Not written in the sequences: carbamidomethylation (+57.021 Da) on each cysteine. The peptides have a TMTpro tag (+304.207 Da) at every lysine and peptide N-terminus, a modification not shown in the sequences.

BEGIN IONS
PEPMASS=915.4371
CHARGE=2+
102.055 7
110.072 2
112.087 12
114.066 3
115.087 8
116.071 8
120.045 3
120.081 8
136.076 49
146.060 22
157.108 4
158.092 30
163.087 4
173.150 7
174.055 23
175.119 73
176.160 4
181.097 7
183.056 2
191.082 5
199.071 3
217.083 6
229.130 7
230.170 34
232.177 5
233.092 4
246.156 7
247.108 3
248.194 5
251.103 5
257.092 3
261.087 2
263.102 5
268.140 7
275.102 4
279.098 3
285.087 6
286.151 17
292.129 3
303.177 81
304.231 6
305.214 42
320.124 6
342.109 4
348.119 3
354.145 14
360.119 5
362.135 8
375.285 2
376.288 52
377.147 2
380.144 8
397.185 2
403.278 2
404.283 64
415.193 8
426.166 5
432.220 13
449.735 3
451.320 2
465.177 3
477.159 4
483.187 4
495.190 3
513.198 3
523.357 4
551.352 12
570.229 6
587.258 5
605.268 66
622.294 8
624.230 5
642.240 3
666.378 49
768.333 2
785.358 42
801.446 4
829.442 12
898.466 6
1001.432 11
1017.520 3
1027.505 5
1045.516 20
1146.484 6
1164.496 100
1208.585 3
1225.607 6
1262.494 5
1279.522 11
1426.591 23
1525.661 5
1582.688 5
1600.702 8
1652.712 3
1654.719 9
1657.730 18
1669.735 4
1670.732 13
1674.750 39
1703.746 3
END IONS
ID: VFDYSEYW(+3.99)EGAR
P(correct): 0.90
Elemental formula: C78[13C]7H117N17[15N]2O26
Monoisotopic mass: 1828.8593 Da
Share of listed intensity explained: 74%
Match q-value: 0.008
Protein's organism: Homo sapiens
Residues whose order the peaks leave open: S5-E6
Peak annotations: 175.119 is y1+; 246.156 is y2+; 303.177 is y3+; 432.220 is y4+; 622.294 is y5+; 785.358 is y6+; 1001.432 is y8+; 1164.496 is y9+; 1279.522 is y10+; 1426.591 is y11+; 404.283 is b1+; 551.352 is b2+; 666.378 is b3+; 829.442 is b4+; 1045.516 is b6+; 1208.585 is b7+; 157.108 is y1-H2O+; 158.092 is y1-NH3+; 229.130 is y2-NH3+; 286.151 is y3-NH3+; 415.193 is y4-NH3+; 605.268 is y5-NH3+; 768.333 is y6-NH3+; 1146.484 is y9-H2O+; 1262.494 is y10-NH3+; 898.466 is b5-H2O+; 1027.505 is b6-H2O+; 376.288 is a1+; 523.357 is a2+; 801.446 is a4+; 1017.520 is a6+; 199.071 is SE-H2O internal; 217.083 is SE internal; 233.092 is YS-H2O internal; 251.103 is YS internal; 263.102 is FD internal; 279.098 is DY internal; 292.129 is W(+3.99)E-CO internal; 320.124 is W(+3.99)E internal; 354.145 is YW(+3.99) internal; 362.135 is YSE-H2O internal; 377.147 is W(+3.99)EG internal; 380.144 is YSE internal; 426.166 is FDY internal; 465.177 is EYW(+3.99)-H2O internal; 483.187 is EYW(+3.99) internal; 513.198 is FDYS internal; 102.055 is immonium E; 112.087 is immonium R-NH3; 120.081 is immonium F; 136.076 is immonium Y; 305.214 is tag ion

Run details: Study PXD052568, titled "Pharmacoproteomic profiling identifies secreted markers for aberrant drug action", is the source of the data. organism=Homo sapiens. Recorded for this sample: strain: HepaRG. Digest: trypsin.